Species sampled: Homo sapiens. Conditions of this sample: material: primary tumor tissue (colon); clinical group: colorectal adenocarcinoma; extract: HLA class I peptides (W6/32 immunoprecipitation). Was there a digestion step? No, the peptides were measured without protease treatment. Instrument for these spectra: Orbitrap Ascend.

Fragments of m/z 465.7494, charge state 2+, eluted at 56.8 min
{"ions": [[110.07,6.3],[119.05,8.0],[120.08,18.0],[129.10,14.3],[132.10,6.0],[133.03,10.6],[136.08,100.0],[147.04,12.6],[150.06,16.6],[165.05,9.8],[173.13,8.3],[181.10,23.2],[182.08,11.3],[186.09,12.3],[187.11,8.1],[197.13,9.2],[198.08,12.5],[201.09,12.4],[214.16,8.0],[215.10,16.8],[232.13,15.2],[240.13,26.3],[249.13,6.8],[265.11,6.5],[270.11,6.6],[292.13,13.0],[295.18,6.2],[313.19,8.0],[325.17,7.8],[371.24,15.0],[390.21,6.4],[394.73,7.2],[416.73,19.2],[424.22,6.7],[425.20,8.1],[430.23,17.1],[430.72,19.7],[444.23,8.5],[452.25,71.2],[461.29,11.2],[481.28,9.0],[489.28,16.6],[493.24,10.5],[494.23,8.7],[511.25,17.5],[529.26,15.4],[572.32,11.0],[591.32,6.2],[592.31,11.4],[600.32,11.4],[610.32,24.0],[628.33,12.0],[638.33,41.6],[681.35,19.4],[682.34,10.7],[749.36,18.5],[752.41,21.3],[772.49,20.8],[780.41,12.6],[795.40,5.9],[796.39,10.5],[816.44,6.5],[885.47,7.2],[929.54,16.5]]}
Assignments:
y2+	232.13
b3+	313.19
b5+	529.26
b6+	628.33
y2-NH3+	215.10
b3-H2O+	295.18
b4-H2O+	424.22
b4-NH3+	425.20
b5-H2O+	511.25
b6-H2O+	610.32
b7-H2O+	681.35
b7-NH3+	682.34
b8-H2O+	795.40
b8-NH3+	796.39
a2+	214.16
Assignment: QLAESVANV
Assignment confidence: very high
Elemental formula: C39H67N11O15
Calculated mass: 929.4818 Da
Share of listed intensity explained: 19%
Cleavages seen: 4 of 8
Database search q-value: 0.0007
Measured neutral mass: 929.484 Da